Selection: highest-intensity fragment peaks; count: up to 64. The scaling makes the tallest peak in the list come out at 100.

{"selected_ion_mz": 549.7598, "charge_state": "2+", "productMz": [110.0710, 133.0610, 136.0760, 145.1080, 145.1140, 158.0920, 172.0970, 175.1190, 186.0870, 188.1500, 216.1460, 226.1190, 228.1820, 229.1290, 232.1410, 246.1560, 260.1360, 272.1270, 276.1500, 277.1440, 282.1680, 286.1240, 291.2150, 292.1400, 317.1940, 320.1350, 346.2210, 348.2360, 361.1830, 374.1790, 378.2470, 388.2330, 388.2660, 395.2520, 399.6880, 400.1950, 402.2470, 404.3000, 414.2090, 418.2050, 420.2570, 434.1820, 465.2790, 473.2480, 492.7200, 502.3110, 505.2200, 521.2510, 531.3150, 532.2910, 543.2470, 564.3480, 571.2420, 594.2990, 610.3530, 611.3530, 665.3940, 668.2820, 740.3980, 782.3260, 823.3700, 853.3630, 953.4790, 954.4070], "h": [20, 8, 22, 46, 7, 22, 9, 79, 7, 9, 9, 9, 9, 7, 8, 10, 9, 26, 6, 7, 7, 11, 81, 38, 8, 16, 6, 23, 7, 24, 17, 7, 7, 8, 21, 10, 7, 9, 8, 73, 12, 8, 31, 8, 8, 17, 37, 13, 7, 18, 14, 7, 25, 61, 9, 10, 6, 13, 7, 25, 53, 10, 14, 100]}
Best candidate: (itraq4)-MGGDYNAAR (99%)
PTMs: an iTRAQ 4-plex tag on the N-terminus | Elemental formula: C42[13C]3H71N14[15N]O15S | Mass error: +0.4 ppm | Intensity explained: 33% | Bond coverage: 6 of 8 | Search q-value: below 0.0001 | Neutral mass: 1097.505 Da | Order not shown by the fragments: G2-D4
Peak annotations: y1 (175.12), y2 (246.16), y3 (317.19), y5 (594.30), y8 (823.37), b1 (276.15), b4 (505.22), b5 (668.28), b6 (782.33), b7 (853.36), y1-NH3 (158.09), y2-NH3 (229.13), y4-NH3 (414.21), immonium Y (136.08), intact tag (145.11)

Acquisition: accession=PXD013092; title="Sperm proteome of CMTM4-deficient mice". Sample species: Mus musculus. Conditions of this sample: material: sperm; itraq mix: Cmtm4 knockout and wild type. Proteins were proteolysed with trypsin. Instrument used: Q Exactive.